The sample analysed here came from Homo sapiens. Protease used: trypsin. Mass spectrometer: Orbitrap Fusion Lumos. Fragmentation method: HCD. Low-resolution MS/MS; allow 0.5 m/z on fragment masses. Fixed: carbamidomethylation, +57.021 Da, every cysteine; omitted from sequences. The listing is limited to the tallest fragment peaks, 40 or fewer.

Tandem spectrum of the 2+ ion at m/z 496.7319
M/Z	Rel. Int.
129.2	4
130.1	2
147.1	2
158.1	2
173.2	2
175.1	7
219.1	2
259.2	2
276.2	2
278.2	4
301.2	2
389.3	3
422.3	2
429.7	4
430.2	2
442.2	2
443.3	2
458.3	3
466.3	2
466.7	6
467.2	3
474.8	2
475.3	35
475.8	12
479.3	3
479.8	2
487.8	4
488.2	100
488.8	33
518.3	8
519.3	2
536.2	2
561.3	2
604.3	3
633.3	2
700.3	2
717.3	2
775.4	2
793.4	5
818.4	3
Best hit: [Carbamyl]-RCDELTR
Assignment confidence: high
Elemental formula: C37H65N15O15S
Backbone bonds with an ion: 5 of 6
Protein's organism: Homo sapiens
Precursor neutral mass: 991.449 Da
Peaks accounted for:
  158.1 y1-NH3
  175.1 y1
  259.2 y2-NH3
  276.2 y2
  389.3 y3
  458.3 b3-NH3
  475.3 b3
  487.8 p-H2O 2+
  518.3 y4
  519.3 y4 M+1
  604.3 b4
  700.3 b5-NH3
  717.3 b5
  775.4 y6-H2O
  793.4 y6
  818.4 b6